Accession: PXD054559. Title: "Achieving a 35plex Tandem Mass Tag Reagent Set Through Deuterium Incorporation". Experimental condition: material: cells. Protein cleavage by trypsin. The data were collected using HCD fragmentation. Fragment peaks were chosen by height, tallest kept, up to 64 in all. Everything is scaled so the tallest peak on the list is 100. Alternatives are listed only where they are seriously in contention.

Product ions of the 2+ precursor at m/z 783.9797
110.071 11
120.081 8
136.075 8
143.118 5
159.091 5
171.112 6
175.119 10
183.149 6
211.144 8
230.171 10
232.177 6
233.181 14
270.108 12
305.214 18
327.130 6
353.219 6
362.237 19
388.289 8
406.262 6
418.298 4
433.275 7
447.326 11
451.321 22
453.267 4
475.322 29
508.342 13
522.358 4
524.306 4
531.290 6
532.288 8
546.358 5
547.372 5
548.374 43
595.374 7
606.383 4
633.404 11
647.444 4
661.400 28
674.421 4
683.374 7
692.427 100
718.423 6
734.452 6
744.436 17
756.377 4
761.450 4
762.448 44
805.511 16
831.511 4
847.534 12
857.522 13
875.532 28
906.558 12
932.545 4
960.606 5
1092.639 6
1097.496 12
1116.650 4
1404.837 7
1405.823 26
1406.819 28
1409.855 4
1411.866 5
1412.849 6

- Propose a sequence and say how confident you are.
  [TMTpro]-GLWTLPSGK[TMTpro]
Estimated confidence: high

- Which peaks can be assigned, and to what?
  y4 692.427 | b4 762.448 | b2 475.322 | b3 661.400 | b5 875.532 | y1 451.321 | b1 362.237 | intact tag 305.214 | b4-H2O 744.436 | y5 805.511 | b5-H2O 857.522 | y2 508.342 | a5 847.534 | y6 906.558 | a3 633.404 | a2 447.326 | internal LP 211.144 | y3 595.374 | y7 1092.639 | internal LP-CO 183.149 | a4 734.452 | imm. W 159.091 | y4-H2O 674.421